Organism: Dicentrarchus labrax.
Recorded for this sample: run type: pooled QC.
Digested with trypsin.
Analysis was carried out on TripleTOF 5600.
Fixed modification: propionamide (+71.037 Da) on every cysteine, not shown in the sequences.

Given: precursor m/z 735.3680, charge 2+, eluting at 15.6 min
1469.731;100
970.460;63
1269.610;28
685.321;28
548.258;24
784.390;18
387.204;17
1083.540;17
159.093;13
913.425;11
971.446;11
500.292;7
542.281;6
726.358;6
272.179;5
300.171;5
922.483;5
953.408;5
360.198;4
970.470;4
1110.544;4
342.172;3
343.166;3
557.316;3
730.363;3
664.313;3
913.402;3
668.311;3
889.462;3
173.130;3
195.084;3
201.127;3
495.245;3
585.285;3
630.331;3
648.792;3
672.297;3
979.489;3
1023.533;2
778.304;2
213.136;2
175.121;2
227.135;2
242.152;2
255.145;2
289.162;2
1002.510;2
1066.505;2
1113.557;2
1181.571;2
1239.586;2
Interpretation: SIWLGEVHGMANR (very strong)
Mods: none
Elemental formula: C64H100N20O18S
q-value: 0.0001
Precursor neutral mass: 1468.721 Da
Stretches of unproven order: S1-I2
Fragment annotation:
1469.731;100 <p>
970.460;63 <y9>
1269.610;28 <y11>
685.321;28 <y6>
548.258;24 <y5>
784.390;18 <y7>
387.204;17 <b3>
1083.540;17 <y10>
159.093;13 <imm. W>
913.425;11 <y8>
971.446;11 <?>
500.292;7 <b4>
542.281;6 <y10(2+)>
726.358;6 <p-H2O(2+)>
272.179;5 <?>
300.171;5 <int. IW>
922.483;5 <b8>
953.408;5 <y9-NH3>
360.198;4 <y3>
970.470;4 <?>
1110.544;4 <b10>
342.172;3 <?>
343.166;3 <y6(2+)>
557.316;3 <b5>
730.363;3 <?>
664.313;3 <?>
913.402;3 <?>
668.311;3 <?>
889.462;3 <?>
173.130;3 <a2>
195.084;3 <?>
201.127;3 <b2>
495.245;3 <?>
585.285;3 <?>
630.331;3 <?>
648.792;3 <?>
672.297;3 <?>
979.489;3 <b9>
1023.533;2 <?>
778.304;2 <?>
213.136;2 <?>
175.121;2 <y1>
227.135;2 <?>
242.152;2 <?>
255.145;2 <?>
289.162;2 <y2>
1002.510;2 <?>
1066.505;2 <y10-NH3>
1113.557;2 <?>
1181.571;2 <b11>
1239.586;2 <?>